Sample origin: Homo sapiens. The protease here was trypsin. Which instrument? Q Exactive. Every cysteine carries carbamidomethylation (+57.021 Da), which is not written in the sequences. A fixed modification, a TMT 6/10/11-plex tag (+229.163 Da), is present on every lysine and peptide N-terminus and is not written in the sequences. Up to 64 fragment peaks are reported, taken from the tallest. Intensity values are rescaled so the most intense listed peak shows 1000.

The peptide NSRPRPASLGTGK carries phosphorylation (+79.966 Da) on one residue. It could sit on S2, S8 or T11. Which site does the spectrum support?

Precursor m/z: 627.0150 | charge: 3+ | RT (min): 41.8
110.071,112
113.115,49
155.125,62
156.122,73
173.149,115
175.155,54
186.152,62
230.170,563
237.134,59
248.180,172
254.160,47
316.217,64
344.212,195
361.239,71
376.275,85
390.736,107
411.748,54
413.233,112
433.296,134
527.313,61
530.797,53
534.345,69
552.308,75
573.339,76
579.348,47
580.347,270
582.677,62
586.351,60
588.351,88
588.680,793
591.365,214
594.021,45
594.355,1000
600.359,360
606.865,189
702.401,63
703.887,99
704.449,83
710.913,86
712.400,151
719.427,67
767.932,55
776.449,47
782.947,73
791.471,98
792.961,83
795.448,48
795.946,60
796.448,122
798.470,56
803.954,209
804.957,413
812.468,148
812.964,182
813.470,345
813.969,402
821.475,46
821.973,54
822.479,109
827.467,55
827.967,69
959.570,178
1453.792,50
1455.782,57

With the modification on S2 there is a fit to y10 2+ at 606.865 and y8 at 959.570; with it on S8 there is not. The ions y4 at 591.365, y10 2+ at 606.865 and y8 at 959.570 fit S2 and not T11. The peptide is NS[Phospho]RPRPASLGTGK; the site is S2.

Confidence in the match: 99%
Assigned peaks: {"230.170": "cleaved tag", "316.217": "a1", "344.212": "b1", "376.275": "y1", "411.748": "b5-H3PO4 2+", "413.233": "b2-H3PO4", "433.296": "y2", "534.345": "y3", "591.365": "y4", "594.355": "precursor-H3PO4 3+", "606.865": "y10 2+", "704.449": "y5", "719.427": "y12-H3PO4 2+", "959.570": "y8"}